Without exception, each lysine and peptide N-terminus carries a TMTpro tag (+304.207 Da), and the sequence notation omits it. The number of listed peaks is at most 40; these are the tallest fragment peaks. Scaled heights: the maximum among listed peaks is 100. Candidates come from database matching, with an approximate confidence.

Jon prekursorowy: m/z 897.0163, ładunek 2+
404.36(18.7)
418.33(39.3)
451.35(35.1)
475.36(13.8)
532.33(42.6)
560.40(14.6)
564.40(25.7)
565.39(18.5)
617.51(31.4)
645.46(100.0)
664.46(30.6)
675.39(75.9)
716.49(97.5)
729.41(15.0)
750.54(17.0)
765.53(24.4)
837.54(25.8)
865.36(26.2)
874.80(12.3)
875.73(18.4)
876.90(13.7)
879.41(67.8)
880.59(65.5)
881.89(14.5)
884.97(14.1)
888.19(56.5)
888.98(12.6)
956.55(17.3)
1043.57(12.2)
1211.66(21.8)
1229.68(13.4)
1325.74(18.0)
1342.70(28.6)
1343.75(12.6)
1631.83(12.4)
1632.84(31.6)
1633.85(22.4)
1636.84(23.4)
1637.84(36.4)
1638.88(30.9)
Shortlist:
#1 YNSSSISSVLK	99%
Modifications: only the fixed ones
Formula: C67[13C]14H135N15[15N]4O25
Monoisotopic mass: 1792.0228 Da
Share of listed intensity explained: 32%
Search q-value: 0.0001
Protein's organism: Homo sapiens
Observed mass: 1792.018 Da
Order not fixed by the main ion series: N2-I6, S8-V9
Fragment assignments:
451.35 y1
564.40 y2
750.54 y4
837.54 y5
1325.74 y10
956.55 b6
1043.57 b7
1229.68 b9
1342.70 b10
645.46 y3-H2O
1211.66 y9 or b9-H2O
888.19 precursor-H2O²⁺
1343.75 b10 isotope

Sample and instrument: The specimen is from Homo sapiens. Experimental condition: strain: HEK293T; material: cultured cells; extract: AHA-labelled newly synthesized proteins, streptavidin enrichment. Protease: trypsin. Recorded with CID fragmentation (instrument: Orbitrap Fusion Lumos). MS2 resolution: low (0.5 m/z tolerance).